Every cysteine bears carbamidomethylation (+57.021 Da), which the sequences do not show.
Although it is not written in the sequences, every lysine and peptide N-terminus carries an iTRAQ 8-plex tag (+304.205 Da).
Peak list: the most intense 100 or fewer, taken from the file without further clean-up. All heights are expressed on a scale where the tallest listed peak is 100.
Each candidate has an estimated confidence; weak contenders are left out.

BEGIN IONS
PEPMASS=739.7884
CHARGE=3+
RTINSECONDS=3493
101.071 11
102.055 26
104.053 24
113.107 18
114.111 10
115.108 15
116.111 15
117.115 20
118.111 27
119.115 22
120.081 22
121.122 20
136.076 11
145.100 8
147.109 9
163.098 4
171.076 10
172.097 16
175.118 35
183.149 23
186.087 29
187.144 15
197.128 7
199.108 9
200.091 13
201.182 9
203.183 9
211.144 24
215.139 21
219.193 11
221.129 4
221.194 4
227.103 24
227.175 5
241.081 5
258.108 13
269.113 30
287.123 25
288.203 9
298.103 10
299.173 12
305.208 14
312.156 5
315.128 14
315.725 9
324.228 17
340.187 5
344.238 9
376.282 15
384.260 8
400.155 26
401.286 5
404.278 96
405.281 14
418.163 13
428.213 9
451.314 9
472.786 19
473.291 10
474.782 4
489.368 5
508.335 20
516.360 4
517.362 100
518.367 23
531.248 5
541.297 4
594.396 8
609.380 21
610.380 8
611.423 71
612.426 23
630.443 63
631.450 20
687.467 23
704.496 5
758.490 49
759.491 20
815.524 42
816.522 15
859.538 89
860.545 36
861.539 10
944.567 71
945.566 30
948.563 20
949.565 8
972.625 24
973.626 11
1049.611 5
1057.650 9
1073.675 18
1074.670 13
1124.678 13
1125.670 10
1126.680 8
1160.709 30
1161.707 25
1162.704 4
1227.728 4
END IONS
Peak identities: {"175.118": "y1 +R", "288.203": "y2 +L", "401.286": "y3 +I", "611.423": "y5 +PI", "758.490": "y6 +F", "859.538": "y7 +T", "972.625": "y8 +L", "1073.675": "y9 +T", "1160.709": "y10 +S", "404.278": "b1 +V", "517.362": "b2 +I", "630.443": "b3 +L", "687.467": "b4 +G", "815.524": "b5 +Q", "944.567": "b6 +E", "1057.650": "b7 +L", "384.260": "y3-NH3", "594.396": "y5-NH3", "1227.728": "b9-H2O", "376.282": "a1", "489.368": "a2", "183.149": "int(PI-CO)", "186.087": "int(GQ)", "187.144": "int(TL-CO)", "197.128": "int(TL-H2O)", "211.144": "int(PI)", "215.139": "int(TL)", "227.175": "int(IL)", "258.108": "int(QE)", "299.173": "int(LGQ)", "315.128": "int(GQE)", "324.228": "int(PII)", "428.213": "int(LGQE)", "101.071": "immonium Q", "102.055": "immonium E", "113.107": "reporter ion", "114.111": "reporter ion", "115.108": "reporter ion", "116.111": "reporter ion", "117.115": "reporter ion", "118.111": "reporter ion", "119.115": "reporter ion", "121.122": "reporter ion", "405.281": "b1 iso1", "518.367": "b2 iso1", "612.426": "y5 iso1", "631.450": "b3 iso1", "759.491": "y6 iso1", "816.522": "b5 iso1", "860.545": "y7 iso1", "945.566": "b6 iso1", "973.626": "y8 iso1", "1074.670": "y9 iso1", "1161.707": "y10 iso1", "1162.704": "y10 iso2"}
Best candidate: VILGQELSTLTFPIILR 0.99
Monoisotopic mass: 2216.3451 Da
Precursor error: -0.8 ppm
Observed mass: 2216.343 Da

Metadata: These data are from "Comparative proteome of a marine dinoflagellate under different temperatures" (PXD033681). The biological source of the sample is Prorocentrum donghaiense. The sample: material: cells; medium: K medium in filtered seawater (30 psu); itraq mix: 19, 22, 25 and 28 °C, two biological replicates each. Digestion enzyme: trypsin. Note that the data were acquired on Q Exactive with HCD fragmentation.